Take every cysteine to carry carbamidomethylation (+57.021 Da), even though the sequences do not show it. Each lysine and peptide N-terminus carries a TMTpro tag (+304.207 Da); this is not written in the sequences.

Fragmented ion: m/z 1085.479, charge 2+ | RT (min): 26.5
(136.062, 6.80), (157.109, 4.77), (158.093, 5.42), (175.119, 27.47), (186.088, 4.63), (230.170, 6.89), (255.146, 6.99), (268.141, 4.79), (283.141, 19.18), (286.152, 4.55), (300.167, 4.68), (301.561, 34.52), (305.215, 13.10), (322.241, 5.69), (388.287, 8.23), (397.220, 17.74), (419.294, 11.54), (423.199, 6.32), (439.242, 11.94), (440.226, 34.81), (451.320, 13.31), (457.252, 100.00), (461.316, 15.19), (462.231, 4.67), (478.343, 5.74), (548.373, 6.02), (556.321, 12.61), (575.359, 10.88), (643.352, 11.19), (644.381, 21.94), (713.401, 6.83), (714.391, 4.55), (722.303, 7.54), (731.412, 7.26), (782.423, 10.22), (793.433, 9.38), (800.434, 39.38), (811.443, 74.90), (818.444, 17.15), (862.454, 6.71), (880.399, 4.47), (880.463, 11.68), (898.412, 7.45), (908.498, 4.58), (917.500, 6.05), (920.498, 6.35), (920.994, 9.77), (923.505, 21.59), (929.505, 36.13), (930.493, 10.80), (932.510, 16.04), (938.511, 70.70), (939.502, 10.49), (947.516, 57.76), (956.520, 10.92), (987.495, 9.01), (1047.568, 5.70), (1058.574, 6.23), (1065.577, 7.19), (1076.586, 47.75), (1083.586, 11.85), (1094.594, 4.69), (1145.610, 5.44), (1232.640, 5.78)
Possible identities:
#1 RNS[Phospho]SS[Phospho]PVS[Phospho]PASVPGQR 70%
#2 RNSS[Phospho]S[Phospho]PVS[Phospho]PASVPGQR 30%
From protein: Probable E3 ubiquitin-protein ligase IRF2BPL (Irf2bpl, Q8K3X4)
Protein positions: 634-649
Species: Mus musculus
Measured neutral mass: 2168.943 Da
Fragment assignments (first sequence):
mz,ion
457.252,y4+
811.443,y8+
1076.586,y11-H3PO4+
440.226,y4-NH3+
175.119,y1+
644.381,b3-H3PO4+
283.141,internal PGQ
397.220,y8-H2O++
461.316,b1+
305.215,whole tag
556.321,y5+
439.242,y4-H2O+
880.463,y9-H3PO4+
643.352,y6+
575.359,b2+
793.433,y8-H2O+
898.412,b5-H3PO4+
731.412,b4-H3PO4+
158.093,y1-NH3+
157.109,y1-H2O+
186.088,internal GQ
714.391,y7+
286.152,y2-NH3+

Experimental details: Sample species: Mus musculus. Sample conditions: material: brain. Protein cleavage by trypsin. Instrument: Q Exactive HF (fragmentation by HCD).